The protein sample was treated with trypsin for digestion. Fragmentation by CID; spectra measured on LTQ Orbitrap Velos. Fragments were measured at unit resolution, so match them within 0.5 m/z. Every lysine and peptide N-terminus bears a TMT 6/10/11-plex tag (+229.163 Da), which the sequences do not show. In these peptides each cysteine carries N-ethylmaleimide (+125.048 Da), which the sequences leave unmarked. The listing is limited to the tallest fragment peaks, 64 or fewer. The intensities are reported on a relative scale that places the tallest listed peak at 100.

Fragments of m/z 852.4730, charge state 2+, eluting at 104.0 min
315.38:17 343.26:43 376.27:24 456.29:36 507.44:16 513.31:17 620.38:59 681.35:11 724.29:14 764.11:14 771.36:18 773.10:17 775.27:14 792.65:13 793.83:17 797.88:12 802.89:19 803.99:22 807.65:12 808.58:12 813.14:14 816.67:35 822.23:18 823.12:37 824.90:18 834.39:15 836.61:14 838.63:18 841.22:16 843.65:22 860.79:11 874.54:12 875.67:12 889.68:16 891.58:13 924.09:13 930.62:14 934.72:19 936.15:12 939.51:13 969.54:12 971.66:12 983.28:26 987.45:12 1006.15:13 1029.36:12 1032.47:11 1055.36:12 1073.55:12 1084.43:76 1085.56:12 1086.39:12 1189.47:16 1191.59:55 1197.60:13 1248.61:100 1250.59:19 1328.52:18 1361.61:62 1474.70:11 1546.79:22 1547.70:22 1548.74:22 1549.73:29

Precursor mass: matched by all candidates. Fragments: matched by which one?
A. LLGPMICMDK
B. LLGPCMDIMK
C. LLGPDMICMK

B
b and y ions that find a matching peak: 9 for A, 15 for B and 12 for C.

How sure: 0.99
Assignments: y8 (1248.61), b7 (1084.43), y9 (1361.61), y3 (620.38), y7 (1191.59), b1 (343.26), b2 (456.29), y1 (376.27), prec-H2O^2 (843.65), b9 (1328.52), a1 (315.38), b3 (513.31), y2 (507.44), b8 (1197.60), b6 (969.54), b7+i (1085.56), y9^2 (681.35)